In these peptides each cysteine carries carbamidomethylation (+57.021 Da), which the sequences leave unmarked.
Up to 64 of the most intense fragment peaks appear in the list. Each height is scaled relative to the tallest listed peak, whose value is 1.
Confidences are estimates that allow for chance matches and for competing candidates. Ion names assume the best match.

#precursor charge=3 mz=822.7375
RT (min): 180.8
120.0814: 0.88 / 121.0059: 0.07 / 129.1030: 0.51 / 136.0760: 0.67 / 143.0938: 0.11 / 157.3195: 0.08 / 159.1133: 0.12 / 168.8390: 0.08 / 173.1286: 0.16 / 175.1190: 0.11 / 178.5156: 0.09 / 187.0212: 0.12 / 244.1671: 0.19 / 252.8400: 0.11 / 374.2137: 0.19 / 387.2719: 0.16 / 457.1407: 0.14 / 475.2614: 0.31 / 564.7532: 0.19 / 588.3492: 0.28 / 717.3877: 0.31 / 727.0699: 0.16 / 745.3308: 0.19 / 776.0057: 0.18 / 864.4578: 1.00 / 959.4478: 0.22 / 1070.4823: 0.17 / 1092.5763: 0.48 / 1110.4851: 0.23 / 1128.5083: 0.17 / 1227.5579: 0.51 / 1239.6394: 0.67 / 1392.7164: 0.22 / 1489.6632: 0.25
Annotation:
* 175.1190 = y1
* 374.2137 = y4
* 475.2614 = y5
* 588.3492 = y6
* 717.3877 = y7
* 864.4578 = y8
* 1092.5763 = y10
* 1239.6394 = y11
* 1128.5083 = b11
* 564.7532 = b11 2+
* 1227.5579 = b12
* 1489.6632 = b14
* 745.3308 = b14 2+
* 1110.4851 = b11-H2O
* 120.0814 = imm(F)
Peptide call: N[+0.9840]RIPESGGDNSVFDIFELTGAAR, 0.50; alternatively NRIPESGGDN[+0.9840]SVFDIFELTGAAR, 0.40
Protein match: Thrombospondin-1 (THBS1, P07996) | Location: 19-41 | Taxon: Homo sapiens | Neutral mass: 2465.191 Da

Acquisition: Source species: Homo sapiens. Acquired with HCD fragmentation.